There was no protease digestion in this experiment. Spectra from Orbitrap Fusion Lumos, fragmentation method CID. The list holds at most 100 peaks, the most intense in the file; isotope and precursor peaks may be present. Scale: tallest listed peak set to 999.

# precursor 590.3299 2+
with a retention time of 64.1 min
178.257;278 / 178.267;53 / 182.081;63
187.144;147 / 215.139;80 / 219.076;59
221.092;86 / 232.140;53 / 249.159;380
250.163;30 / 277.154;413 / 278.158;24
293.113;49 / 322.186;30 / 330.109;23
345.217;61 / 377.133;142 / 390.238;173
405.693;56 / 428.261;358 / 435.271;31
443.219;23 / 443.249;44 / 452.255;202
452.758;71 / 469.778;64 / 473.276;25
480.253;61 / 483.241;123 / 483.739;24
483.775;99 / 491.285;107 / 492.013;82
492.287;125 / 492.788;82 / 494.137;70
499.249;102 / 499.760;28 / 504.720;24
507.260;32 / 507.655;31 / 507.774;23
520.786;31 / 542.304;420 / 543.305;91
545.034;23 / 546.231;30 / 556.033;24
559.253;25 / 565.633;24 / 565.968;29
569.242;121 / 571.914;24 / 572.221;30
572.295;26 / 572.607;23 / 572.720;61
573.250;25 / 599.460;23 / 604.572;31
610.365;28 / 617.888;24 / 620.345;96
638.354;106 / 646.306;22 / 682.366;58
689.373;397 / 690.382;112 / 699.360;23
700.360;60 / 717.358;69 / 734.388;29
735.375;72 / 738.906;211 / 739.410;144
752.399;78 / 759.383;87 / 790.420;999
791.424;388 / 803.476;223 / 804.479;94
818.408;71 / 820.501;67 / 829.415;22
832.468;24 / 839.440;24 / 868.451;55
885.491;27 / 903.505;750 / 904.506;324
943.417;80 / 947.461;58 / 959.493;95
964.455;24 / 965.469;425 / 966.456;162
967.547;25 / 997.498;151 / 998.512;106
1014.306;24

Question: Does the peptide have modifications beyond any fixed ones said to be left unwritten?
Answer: No modification to report.

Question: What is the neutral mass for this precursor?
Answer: Neutral mass: 1178.645 Da; formula: (m/z − 1.00728) × 2.

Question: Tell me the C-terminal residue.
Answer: That is arginine (R).

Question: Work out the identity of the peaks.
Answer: 232.140: y2 | 428.261: y4 | 542.304: y5 | 689.373: y6 | 790.420: y7 | 903.505: y8 | 452.255: y8++ | 277.154: b2 | 390.238: b3 | 491.285: b4 | 638.354: b5 | 752.399: b6 | 885.491: y8-H2O | 443.249: y8-H2O++ | 473.276: b4-H2O | 620.345: b5-H2O | 734.388: b6-H2O | 735.375: b6-NH3 | 249.159: a2 | 187.144: internal IT-CO | 215.139: internal IT | 250.163: a2 M+1 | 278.158: b2 M+1 | 452.758: y8++ M+1 | 543.305: y5 M+1 | 690.382: y6 M+1 | 791.424: y7 M+1 | 904.506: y8 M+1

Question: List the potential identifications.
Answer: YLITFNPVGR
How sure: confident

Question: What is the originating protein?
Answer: Protein virilizer homolog (VIRMA, Q69YN4), residues 800 to 809.

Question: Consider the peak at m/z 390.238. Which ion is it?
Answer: The m/z 390.238 peak is b3, meaning the first 3 residues (YLI), charge 1+.